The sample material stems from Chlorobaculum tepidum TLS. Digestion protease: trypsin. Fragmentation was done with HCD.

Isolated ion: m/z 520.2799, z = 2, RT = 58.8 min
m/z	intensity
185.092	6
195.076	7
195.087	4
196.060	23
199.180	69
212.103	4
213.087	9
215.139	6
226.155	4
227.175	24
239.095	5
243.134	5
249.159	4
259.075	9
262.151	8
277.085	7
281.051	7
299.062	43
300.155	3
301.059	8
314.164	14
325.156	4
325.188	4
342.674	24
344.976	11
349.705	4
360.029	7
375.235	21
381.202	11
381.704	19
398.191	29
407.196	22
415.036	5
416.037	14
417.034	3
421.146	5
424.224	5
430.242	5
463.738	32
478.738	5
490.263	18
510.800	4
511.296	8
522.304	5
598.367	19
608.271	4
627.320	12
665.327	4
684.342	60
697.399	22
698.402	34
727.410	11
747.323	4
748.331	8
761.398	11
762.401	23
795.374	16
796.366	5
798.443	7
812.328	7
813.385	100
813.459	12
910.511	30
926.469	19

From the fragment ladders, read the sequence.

Precursor m/z = 520.2799, charge = 2+, neutral mass = 1038.545 Da.

y ions in order from the C-terminus, measured from water plus a proton (19.018):
y2 262.151: +243.133 = maybe D + K, or R + S; order not shown
y3 375.235: +113.084 = L/I
y4 490.263: +115.028 = D
y5 627.320: +137.057 = H
y6 684.342: +57.022 = G
y7 813.385: +129.043 = E
y8 926.469: +113.084 = L/I
Subtract the last y ion from the whole peptide (MH+): 113.08 = L/I

In the b series, reading runs from the N-terminus and begins at a proton (1.007):
b2 227.175: +226.168 = tentatively L/I + L/I
b ion 665.327: +438.152 = residues not identified by this step
MH+ minus water minus the last b ion: 356.21 = residues not identified by this step

Combined: LLEGHDL{243.133}. These steps give only the mass of each gap. L is written for L/I.

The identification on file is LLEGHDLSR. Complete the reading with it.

243.133: SR, 243.133 by calculation
Peptide mass: 1038.546 Da (calculated).

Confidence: confident
Peaks accounted for:
262.151	y(2)
375.235	y(3)
490.263	y(4)
627.320	y(5)
314.164	y(5)++
684.342	y(6)
342.674	y(6)++
813.385	y(7)
407.196	y(7)++
926.469	y(8)
463.738	y(8)++
227.175	b(2)
665.327	b(6)
795.374	y(7)-H2O
796.366	y(7)-NH3
398.191	y(7)-H2O++
199.180	a(2)
195.087	GH internal
215.139	LE-CO internal
243.134	LE internal
300.155	LEG internal